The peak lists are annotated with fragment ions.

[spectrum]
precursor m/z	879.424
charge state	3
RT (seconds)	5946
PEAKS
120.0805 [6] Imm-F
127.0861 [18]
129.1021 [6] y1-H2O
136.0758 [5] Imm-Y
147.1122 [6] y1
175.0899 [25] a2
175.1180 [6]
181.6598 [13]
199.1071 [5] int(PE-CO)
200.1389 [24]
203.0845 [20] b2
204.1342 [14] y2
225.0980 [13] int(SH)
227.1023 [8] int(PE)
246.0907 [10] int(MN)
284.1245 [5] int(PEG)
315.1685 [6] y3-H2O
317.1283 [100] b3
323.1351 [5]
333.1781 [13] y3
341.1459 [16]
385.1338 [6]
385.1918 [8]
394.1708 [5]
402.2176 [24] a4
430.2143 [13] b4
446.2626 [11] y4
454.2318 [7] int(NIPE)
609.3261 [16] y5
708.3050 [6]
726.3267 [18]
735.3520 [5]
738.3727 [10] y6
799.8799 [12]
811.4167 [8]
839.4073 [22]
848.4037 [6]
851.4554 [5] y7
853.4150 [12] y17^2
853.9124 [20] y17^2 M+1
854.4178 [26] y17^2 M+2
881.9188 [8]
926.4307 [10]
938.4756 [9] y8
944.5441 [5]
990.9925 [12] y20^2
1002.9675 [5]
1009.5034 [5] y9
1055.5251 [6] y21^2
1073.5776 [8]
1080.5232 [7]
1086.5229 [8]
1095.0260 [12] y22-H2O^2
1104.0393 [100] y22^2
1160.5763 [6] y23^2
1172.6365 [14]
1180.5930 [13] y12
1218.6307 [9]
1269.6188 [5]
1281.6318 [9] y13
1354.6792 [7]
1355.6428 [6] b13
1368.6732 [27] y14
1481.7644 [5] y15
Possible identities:
- AMNIPEGAFSHISTGGGASLEYLEGK [99%]
Modified residues: none
Explained intensity: 70%
Cleavages seen: 19 of 25
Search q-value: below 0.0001
Protein: Phosphoglycerate kinase (pgk, P9WID1)
Protein positions: 369-394
Organism: Mycobacterium tuberculosis
Residues the ladder does not order: A1-M2, G7-F9, S10-H11

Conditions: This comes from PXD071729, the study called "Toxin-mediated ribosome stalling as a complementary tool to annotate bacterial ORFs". Sample origin: Mycobacterium tuberculosis H37Rv. The proteins were cleaved with trypsin. Recorded on Orbitrap Eclipse.